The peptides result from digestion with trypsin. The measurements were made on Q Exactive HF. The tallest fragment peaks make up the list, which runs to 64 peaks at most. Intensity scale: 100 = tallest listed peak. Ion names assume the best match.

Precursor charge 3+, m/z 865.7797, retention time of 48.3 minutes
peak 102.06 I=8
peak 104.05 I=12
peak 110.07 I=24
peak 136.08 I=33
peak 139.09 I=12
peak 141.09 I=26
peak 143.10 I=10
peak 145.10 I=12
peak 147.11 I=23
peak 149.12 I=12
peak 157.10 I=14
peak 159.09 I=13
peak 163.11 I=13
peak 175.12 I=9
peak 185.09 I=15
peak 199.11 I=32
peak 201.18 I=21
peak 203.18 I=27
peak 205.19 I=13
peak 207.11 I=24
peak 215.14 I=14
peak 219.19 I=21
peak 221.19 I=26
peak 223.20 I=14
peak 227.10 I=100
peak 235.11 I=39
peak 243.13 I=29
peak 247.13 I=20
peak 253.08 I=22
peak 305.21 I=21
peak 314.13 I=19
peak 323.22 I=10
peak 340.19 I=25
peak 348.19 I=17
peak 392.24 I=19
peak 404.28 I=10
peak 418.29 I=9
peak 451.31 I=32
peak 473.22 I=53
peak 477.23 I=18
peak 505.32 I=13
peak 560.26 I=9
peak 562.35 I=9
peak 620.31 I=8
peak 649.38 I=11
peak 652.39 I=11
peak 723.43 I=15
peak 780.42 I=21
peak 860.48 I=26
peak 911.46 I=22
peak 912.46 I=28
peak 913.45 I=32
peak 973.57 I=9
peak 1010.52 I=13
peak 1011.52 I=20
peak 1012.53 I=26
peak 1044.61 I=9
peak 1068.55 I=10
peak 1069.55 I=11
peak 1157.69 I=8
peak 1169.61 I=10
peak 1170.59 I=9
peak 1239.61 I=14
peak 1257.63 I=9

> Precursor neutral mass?
Result 2594.317 Da; calc: (m/z − 1.00728) × 3.

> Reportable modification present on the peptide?
Yes, this peptide has an iTRAQ 8-plex tag on K21.

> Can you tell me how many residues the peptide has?
The peptide is 21 residues long.

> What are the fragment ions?
y1 +K(+304.21)	451.31
y3 +NS	652.39
y4 +A	723.43
y5 +H	860.48
y6 +I	973.57
y7 +A	1044.61
y8 +L	1157.69
b2 +AY	235.11
b3 +I	348.19
b4 +E	477.23
a2	207.11
imm. E	102.06
imm. M	104.05
imm. H	110.07
imm. Y	136.08

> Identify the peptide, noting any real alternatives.
AYIEITTMEDDGVLAIHANSK(+304.21) - confident

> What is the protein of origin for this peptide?
Alpha-amylase (Q26193), residues 491 to 511 (shared; other genes: 3).

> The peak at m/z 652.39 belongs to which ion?
You are looking at y3 at m/z 652.39, which corresponds to the last 3 residues (NSK), charge 1+.

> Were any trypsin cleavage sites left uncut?
Missed sites: 0.